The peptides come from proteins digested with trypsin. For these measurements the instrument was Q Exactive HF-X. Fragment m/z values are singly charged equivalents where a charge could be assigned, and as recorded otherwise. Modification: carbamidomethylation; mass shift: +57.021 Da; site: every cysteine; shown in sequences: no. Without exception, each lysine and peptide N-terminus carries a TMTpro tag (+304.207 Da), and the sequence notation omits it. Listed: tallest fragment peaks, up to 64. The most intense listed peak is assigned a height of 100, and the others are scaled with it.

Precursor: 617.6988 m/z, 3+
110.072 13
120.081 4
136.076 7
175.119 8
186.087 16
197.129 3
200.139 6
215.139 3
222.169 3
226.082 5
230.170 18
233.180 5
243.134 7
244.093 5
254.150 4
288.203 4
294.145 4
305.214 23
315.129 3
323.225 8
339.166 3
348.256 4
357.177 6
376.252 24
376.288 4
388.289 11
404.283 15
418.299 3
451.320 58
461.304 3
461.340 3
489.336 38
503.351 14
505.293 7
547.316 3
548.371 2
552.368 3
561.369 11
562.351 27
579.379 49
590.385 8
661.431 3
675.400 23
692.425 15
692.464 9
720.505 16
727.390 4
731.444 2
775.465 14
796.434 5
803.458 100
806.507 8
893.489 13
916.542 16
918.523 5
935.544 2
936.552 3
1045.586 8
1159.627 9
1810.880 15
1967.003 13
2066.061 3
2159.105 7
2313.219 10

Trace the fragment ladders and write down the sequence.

Precursor m/z 617.6988 at 3+ works out to 1850.075 Da neutral mass.

y ladder, read from the C-terminal end, beginning with water plus a proton (19.018):
y1 451.320: +432.302 = K(+304.21)
y2 579.379: +128.059 = Q
y3 692.464: +113.085 = L/I
y4 806.507: +114.043 = N
y5 935.544: +129.037 = E
Final y -> MH+: 915.54 = unidentified residues

The b series is read from the N-terminus and starts from a proton (1.007):
b1 376.252: +375.245 = A with the terminal +304.21
b2 489.336: +113.084 = L/I
b ion 675.400: +186.064 = a gap consistent with W, or A + D, or E + G
b ion 803.458: +128.058 = Q
b ion 916.542: +113.084 = L/I
b ion 1045.586: +129.044 = E
b ion 1159.627: +114.041 = N
The gap from the last b ion to the whole peptide (MH+, less water) is 673.44, which corresponds to unidentified residues

Together the steps give AL<gap 186.064>QLENLQK, with each open stretch written as its mass. Read L as L or I.

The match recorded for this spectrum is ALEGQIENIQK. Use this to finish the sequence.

Gap 186.064 -> EG (186.064)
Peptide mass: 1850.076 Da (calculated).

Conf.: almost certain
Fragment ions: 186.087: internal-GQ | 215.139: internal-LE-28 | 226.082: internal-EN-18 | 243.134: internal-LE | 244.093: internal-EN | 305.214: cleaved tag | 315.129: internal-EGQ | 339.166: internal-IEN-18 | 348.256: a1 | 357.177: internal-IEN | 376.252: b1 | 451.320: y1 | 461.340: a2 | 489.336: b2 | 561.369: y2-18 | 562.351: y2-17 | 579.379: y2 | 590.385: a3 | 675.400: b4 | 692.464: y3 | 775.465: a5 | 803.458: b5 | 806.507: y4 | 916.542: b6 | 918.523: y5-17 | 935.544: y5 | 936.552: y5 iso1 | 1045.586: b7 | 1159.627: b8